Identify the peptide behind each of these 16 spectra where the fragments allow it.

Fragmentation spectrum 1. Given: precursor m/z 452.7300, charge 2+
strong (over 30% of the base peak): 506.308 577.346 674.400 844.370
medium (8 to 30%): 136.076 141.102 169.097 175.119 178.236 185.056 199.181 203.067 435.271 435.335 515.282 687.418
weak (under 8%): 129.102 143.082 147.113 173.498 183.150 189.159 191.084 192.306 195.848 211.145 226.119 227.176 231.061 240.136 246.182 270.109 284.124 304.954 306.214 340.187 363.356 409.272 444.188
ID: DDPAAFIR (85%)
PTMs: none
Matched intensity: 56%
Residues whose order the peaks leave open: F6-I7
Marked peaks: 175.12 y1, 435.27 y3, 506.31 y4, 577.35 y5, 674.40 y6, 231.06 b2, 203.07 a2, 141.10 internal PA-28, 143.08 internal AA, 169.10 internal PA, 240.14 internal PAA, 284.12 internal DPA

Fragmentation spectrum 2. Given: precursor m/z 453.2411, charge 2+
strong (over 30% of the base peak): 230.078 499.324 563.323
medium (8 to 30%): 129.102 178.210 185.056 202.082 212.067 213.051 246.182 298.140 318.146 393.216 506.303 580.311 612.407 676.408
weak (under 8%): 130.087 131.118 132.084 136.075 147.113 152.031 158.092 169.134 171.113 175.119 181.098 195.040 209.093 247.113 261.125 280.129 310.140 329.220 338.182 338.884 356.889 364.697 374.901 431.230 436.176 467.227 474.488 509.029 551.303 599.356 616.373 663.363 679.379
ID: DNIGIM[+15.9949]VK (90%); alternatively DNIGLM[+15.9949]VK (5%)
PTMs: oxidation on M6
Matched intensity: 70%
Residues whose order the peaks leave open: D1-N2
Marked peaks for the first candidate: 147.11 y1, 246.18 y2, 393.22 y3, 506.30 y4, 563.32 y5, 676.41 y6, 230.08 b2, 129.10 y1-18, 130.09 y1-17, 329.22 y3-64, 499.32 y5-64, 612.41 y6-64, 212.07 b2-18, 213.05 b2-17, 202.08 a2, 171.11 internal IG, 247.11 internal M[+15.9949]V, 261.13 internal IM[+15.9949], 318.15 internal GIM[+15.9949], 431.23 internal IGIM[+15.9949]

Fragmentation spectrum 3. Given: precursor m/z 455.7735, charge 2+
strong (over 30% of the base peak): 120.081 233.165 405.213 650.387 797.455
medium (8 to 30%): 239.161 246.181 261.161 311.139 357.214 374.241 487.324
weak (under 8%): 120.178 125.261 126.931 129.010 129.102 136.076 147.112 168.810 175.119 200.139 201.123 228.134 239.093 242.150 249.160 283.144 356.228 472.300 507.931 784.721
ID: LFYLQVK (95%)
PTMs: none
Matched intensity: 88%
Residues whose order the peaks leave open: none
Marked peaks: 147.11 y1, 246.18 y2, 374.24 y3, 487.32 y4, 650.39 y5, 797.46 y6, 261.16 b2, 129.10 y1-18, 356.23 y3-18, 357.21 y3-17, 233.17 a2, 200.14 internal QV-28, 228.13 internal QV, 242.15 internal LQ, 283.14 internal FY-28, 311.14 internal FY, 405.21 internal YLQ, 120.08 F immonium, 136.08 Y immonium

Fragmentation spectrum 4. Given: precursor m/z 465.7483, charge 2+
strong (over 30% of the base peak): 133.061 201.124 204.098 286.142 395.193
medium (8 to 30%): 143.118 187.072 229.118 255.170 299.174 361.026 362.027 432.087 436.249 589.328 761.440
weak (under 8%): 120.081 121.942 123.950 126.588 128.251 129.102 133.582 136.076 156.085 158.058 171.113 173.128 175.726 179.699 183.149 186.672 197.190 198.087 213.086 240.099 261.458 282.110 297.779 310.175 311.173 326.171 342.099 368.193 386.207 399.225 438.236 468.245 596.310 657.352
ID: DIGLQSIAN (70%)
Marked peaks: 133.06 y1, 204.10 y2, 229.12 b2, 286.14 b3, 399.23 b4, 187.07 y2-17, 299.17 y3-18, 386.21 y4-18, 596.31 b6-18, 201.12 a2, 143.12 internal IG-28, 171.11 internal IG

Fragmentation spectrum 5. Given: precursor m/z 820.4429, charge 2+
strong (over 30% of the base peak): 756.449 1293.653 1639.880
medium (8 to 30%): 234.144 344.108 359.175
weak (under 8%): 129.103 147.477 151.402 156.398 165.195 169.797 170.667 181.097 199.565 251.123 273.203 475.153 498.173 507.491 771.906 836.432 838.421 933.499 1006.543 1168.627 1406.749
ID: no peptide assigned

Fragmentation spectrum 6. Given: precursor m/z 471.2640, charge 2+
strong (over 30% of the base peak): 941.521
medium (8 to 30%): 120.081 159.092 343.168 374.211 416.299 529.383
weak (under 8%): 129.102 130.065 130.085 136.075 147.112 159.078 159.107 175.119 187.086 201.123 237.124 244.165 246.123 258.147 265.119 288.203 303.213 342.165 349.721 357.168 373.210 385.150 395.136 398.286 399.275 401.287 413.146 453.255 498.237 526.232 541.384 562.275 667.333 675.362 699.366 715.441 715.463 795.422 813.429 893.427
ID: [-17.0265]-QDWLLRK (90%)
PTMs: cyclisation to pyroglutamate on the N-terminus
Matched intensity: 66%
Residues whose order the peaks leave open: Q1-D2
Marked peaks: 147.11 y1, 303.21 y2, 416.30 y3, 529.38 y4, 715.46 y5, 413.15 b3, 526.23 b4, 795.42 b6, 129.10 y1-18, 130.09 y1-17, 398.29 y3-18, 399.28 y3-17, 349.72 y5-17(2+), 395.14 b3-18, 385.15 a3, 498.24 a4, 941.52 precursor, 159.09 W immonium

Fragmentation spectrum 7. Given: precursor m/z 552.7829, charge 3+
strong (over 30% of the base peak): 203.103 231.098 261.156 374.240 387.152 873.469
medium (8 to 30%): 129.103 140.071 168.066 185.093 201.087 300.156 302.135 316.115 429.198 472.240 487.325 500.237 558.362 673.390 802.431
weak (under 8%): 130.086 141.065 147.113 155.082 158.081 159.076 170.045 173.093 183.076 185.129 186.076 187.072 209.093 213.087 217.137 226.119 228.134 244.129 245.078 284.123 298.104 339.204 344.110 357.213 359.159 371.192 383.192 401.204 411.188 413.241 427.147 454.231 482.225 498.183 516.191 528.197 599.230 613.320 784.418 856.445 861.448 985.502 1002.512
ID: unknown

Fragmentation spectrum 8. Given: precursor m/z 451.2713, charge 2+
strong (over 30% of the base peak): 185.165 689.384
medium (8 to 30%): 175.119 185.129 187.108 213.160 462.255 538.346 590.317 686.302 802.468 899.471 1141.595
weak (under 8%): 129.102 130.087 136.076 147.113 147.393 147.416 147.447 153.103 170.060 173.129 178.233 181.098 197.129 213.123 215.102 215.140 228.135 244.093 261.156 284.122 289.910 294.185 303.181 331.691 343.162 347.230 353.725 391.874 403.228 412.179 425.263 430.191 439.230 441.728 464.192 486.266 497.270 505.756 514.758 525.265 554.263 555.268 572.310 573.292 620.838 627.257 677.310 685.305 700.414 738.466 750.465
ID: VIVQDSLK (95%)
PTMs: none
Matched intensity: 54%
Residues whose order the peaks leave open: S6-L7
Marked peaks: 147.11 y1, 347.23 y3, 462.26 y4, 590.32 y5, 689.38 y6, 802.47 y7, 213.16 b2, 129.10 y1-18, 130.09 y1-17, 572.31 y5-18, 573.29 y5-17, 185.17 a2, 228.14 internal VQ, 244.09 internal QD, 343.16 internal VQD, 430.19 internal VQDS

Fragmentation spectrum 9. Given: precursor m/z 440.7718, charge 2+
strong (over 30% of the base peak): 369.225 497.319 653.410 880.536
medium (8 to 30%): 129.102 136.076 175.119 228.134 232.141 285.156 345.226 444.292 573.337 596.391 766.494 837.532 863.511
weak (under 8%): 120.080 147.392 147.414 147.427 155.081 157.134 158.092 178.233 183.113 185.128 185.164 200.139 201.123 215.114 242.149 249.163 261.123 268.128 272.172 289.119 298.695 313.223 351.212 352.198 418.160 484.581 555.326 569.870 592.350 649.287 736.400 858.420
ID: no reliable match

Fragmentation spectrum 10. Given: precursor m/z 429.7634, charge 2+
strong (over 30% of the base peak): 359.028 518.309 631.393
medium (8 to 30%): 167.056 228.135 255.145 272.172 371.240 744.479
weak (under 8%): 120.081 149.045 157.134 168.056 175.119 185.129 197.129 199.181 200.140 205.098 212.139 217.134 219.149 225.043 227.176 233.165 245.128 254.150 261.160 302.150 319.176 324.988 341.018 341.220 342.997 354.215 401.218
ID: NIIFVPR (40%); alternatively NIFIVPR (30%)
Marked peaks for the first candidate: 175.12 y1, 272.17 y2, 371.24 y3, 518.31 y4, 631.39 y5, 744.48 y6, 228.14 b2, 341.22 b3, 255.15 y2-17, 354.22 y3-17, 200.14 a2, 197.13 internal VP, 199.18 internal II-28, 227.18 internal II, 233.17 internal IF-28, 261.16 internal IF, 120.08 F immonium

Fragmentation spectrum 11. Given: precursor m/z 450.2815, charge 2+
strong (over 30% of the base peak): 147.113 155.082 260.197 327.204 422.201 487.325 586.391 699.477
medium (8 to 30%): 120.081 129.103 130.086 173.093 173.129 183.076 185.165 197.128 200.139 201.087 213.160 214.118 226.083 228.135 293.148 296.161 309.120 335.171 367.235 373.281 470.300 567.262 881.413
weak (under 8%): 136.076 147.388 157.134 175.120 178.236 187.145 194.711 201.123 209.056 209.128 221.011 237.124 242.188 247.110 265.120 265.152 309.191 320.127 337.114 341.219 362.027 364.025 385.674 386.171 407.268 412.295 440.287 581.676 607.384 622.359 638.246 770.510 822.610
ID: EALVNILK (99%)
PTMs: none
Matched intensity: 64%
Residues whose order the peaks leave open: none
Marked peaks: 147.11 y1, 260.20 y2, 373.28 y3, 487.33 y4, 586.39 y5, 699.48 y6, 770.51 y7, 201.09 b2, 129.10 y1-18, 130.09 y1-17, 242.19 y2-18, 470.30 y4-17, 183.08 b2-18, 296.16 b3-18, 622.36 b6-18, 173.09 a2, 185.17 internal LV-28, 200.14 internal NI-28, 213.16 internal LV, 214.12 internal VN, 228.14 internal NI, 327.20 internal LVN, 341.22 internal NIL, 440.29 internal LVNI

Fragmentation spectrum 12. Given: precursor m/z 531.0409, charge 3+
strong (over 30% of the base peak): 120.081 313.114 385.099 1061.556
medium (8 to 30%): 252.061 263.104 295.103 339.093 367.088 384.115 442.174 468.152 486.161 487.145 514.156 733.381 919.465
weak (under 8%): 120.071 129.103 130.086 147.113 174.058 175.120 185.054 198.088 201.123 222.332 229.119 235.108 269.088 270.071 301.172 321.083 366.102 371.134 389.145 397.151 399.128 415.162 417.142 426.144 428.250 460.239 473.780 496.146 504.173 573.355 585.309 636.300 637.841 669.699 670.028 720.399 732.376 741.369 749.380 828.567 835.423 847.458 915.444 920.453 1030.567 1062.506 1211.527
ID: unassigned

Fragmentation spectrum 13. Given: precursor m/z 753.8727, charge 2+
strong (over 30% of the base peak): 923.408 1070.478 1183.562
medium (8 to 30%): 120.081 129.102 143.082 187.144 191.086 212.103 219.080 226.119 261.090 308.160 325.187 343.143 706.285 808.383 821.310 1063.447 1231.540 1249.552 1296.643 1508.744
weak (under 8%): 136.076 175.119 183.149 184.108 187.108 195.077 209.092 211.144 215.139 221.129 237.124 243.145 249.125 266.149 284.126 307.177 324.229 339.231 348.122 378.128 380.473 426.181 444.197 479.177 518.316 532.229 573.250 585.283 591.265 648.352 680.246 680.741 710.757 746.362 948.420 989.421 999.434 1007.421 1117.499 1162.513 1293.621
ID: unidentified

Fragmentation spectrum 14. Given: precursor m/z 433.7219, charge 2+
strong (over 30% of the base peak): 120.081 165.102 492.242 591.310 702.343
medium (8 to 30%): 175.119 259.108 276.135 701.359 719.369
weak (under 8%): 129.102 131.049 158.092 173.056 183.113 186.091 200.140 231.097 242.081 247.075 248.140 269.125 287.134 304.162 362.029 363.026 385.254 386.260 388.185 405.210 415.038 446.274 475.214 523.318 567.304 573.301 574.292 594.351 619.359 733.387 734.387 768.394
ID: FQVSTER (98%)
PTMs: none
Matched intensity: 81%
Residues whose order the peaks leave open: none
Marked peaks: 175.12 y1, 304.16 y2, 405.21 y3, 492.24 y4, 591.31 y5, 719.37 y6, 276.14 b2, 158.09 y1-17, 287.13 y2-17, 388.19 y3-17, 475.21 y4-17, 573.30 y5-18, 701.36 y6-18, 702.34 y6-17, 259.11 b2-17, 248.14 a2, 231.10 internal TE, 120.08 F immonium

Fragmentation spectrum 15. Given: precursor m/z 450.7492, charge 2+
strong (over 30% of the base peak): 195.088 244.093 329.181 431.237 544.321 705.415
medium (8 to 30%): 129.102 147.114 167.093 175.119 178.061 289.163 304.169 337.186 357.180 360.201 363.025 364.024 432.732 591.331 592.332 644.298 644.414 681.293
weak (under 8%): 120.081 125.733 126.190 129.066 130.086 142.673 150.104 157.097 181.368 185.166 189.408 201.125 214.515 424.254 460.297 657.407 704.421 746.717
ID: AGDLIAAGGR (98%)
PTMs: none
Matched intensity: 47%
Residues whose order the peaks leave open: A1-G2
Marked peaks: 175.12 y1, 289.16 y3, 360.20 y4, 431.24 y5, 544.32 y6, 657.41 y7, 129.07 b2, 244.09 b3, 357.18 b4, 329.18 a4

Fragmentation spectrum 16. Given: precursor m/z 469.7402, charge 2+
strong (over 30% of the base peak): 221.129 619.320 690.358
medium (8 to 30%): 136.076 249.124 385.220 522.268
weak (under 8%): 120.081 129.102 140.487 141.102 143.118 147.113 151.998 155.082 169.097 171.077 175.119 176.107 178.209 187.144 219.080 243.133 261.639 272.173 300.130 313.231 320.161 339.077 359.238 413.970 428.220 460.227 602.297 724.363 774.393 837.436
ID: TFAPPSYR (85%)
PTMs: none
Matched intensity: 80%
Residues whose order the peaks leave open: T1-F2, P5-Y7
Marked peaks: 175.12 y1, 522.27 y4, 261.64 y4(2+), 619.32 y5, 690.36 y6, 249.12 b2, 320.16 b3, 602.30 y5-17, 221.13 a2, 141.10 internal AP-28, 169.10 internal AP, 120.08 F immonium, 136.08 Y immonium

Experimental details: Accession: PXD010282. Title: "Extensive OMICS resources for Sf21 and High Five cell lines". Species in the dataset: Spodoptera frugiperda and Trichoplusia ni. Enzyme used for proteolysis: trypsin. These are deconvoluted peaks, so an ion of higher charge, the precursor included, can appear at its 1+ m/z.